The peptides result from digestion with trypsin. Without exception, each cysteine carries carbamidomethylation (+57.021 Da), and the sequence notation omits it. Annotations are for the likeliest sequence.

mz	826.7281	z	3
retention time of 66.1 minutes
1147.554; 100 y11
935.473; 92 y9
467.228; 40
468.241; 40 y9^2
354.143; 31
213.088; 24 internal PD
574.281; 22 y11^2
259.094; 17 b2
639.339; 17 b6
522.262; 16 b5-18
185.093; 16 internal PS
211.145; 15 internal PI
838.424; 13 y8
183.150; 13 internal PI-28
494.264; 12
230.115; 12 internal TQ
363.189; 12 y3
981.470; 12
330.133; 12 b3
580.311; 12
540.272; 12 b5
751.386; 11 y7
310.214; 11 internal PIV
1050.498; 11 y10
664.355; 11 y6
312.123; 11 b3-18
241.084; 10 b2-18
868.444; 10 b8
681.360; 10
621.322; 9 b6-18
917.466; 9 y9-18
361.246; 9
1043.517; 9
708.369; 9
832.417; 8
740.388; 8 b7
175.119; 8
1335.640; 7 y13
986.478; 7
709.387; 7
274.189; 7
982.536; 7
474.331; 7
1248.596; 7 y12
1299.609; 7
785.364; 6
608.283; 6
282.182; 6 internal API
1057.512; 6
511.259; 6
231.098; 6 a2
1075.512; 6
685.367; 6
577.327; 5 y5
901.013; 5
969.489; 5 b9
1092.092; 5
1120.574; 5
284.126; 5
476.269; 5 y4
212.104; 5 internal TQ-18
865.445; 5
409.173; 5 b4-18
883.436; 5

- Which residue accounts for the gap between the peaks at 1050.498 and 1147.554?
  gap=97.056; residue=proline (P); residue mass=97.053

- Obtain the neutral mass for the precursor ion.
  2477.162 Da, obtained as 3 × (m/z − 1.00728).

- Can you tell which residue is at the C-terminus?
  K = lysine.

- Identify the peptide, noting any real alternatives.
  EEAPIVTQTSSSTPDPSSSTLSEK
Probability: 99%

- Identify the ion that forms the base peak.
  The peak at m/z 1147.554 is assigned to y11, which represents the last 11 residues (PDPSSSTLSEK), charge 1+.

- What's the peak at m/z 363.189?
  Ion: y3. m/z: 363.189. Corresponds to the last 3 residues (SEK), charge 1+.

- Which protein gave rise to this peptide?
  RAF-like serine/threonine-protein kinase 24 (RAF24, O64768), residues 527 to 550; number of other genes with the same peptide: 3.